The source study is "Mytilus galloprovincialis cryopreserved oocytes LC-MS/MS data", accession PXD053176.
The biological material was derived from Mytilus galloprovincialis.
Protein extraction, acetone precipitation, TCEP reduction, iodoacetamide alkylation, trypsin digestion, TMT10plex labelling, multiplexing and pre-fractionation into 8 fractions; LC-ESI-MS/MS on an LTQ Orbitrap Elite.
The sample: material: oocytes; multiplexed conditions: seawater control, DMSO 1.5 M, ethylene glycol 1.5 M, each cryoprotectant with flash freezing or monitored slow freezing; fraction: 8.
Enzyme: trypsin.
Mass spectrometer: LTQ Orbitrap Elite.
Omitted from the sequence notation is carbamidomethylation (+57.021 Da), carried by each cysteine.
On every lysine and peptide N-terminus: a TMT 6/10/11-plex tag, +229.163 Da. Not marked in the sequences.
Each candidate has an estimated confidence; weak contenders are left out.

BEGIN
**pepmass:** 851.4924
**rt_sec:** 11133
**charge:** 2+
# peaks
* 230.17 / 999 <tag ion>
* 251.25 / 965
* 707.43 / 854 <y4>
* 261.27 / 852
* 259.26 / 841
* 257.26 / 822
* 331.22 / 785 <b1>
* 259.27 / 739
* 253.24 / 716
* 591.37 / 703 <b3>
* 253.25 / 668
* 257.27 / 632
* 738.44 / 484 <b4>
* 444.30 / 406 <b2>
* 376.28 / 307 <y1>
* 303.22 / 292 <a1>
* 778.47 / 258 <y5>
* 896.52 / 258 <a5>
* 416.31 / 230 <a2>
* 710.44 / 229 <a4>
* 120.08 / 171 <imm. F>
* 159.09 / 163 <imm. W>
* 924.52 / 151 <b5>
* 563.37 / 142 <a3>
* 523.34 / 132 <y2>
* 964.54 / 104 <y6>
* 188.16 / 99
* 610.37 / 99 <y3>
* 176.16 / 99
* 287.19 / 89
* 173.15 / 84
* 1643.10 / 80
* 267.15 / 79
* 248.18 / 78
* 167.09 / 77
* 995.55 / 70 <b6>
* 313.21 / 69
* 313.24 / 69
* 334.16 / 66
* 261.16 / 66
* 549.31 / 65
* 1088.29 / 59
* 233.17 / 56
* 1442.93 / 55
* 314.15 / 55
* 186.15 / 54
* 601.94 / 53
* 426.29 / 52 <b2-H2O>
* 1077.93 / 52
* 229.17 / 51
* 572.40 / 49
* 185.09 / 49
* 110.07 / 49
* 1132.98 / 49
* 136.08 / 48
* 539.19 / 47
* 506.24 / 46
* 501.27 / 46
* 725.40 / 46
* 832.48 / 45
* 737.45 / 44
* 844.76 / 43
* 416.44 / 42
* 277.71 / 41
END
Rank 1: TIFFWAPSFK, high
Molecular formula: C81[13C]8H126N14[15N]2O17
Monoisotopic mass: 1700.9696 Da
Precursor mass error: +0.4 ppm
Explained intensity: 45%
Cleavages seen: 9 of 9
Species: Mytilus galloprovincialis
Neutral mass: 1700.970 Da